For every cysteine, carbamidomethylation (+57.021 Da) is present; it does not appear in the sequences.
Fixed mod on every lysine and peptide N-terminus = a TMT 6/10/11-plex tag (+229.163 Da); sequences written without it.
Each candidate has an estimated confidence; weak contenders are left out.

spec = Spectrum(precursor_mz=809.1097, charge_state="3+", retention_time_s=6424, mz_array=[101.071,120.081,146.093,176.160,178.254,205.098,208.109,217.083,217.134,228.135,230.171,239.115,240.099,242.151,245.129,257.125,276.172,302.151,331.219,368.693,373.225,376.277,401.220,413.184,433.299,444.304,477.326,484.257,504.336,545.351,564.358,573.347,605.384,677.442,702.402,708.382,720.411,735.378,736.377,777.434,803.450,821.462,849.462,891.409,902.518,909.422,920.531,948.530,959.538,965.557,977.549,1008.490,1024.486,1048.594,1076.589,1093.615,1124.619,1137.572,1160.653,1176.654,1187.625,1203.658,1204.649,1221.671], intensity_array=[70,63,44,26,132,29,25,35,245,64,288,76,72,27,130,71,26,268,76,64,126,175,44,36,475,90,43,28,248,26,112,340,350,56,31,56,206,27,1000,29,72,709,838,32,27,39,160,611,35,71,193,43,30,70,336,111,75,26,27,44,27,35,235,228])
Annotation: imm. Q = 101.071, imm. F = 120.081, internal-FG = 205.098, internal-TD = 217.083, internal-PF-CO = 217.134, internal-VQ = 228.135, intact tag = 230.171, internal-PF = 245.129, internal-QQ = 257.125, internal-PFG = 302.151, b1 = 331.219, y1 = 376.277, internal-PFGV = 401.220, y2 = 433.299, b2 = 444.304, y3 = 504.336, a3 = 545.351, b3 = 573.347, y4 = 605.384, y5-H2O = 702.402, a4 = 708.382, y5 = 720.411, b4 = 736.377, y6-H2O = 803.450, y6 = 821.462, b5 = 849.462, y7-H2O = 902.518, y7 = 920.531, b6 = 948.530, y8-H2O = 959.538, y8 = 977.549, a7 = 1048.594, b7 = 1076.589, y9 = 1124.619, a8 = 1176.654, b8-NH3 = 1187.625, y10-H2O = 1203.658, b8 = 1204.649, y10 = 1221.671
Match: TLEM[Dioxidation]IVQQPFGVTDTAGK (prob. 90%)
Molecular formula: C101[13C]8H179N23[15N]2O34S
Error: +4.0 ppm
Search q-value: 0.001
From protein: Small ribosomal subunit protein uS9 (rpsI, B8FW05)
Organism: Desulfitobacterium hafniense
Precursor neutral mass: 2424.307 Da

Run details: The origin of the sample is Desulfitobacterium hafniense DCB-2. Sample details: strain: DCB-2; material: cells; extract: OFF-Gel peptide fraction; fraction: 01. Proteolysis was carried out with trypsin. For these measurements the instrument was Orbitrap Fusion Lumos and fragmentation was done by HCD.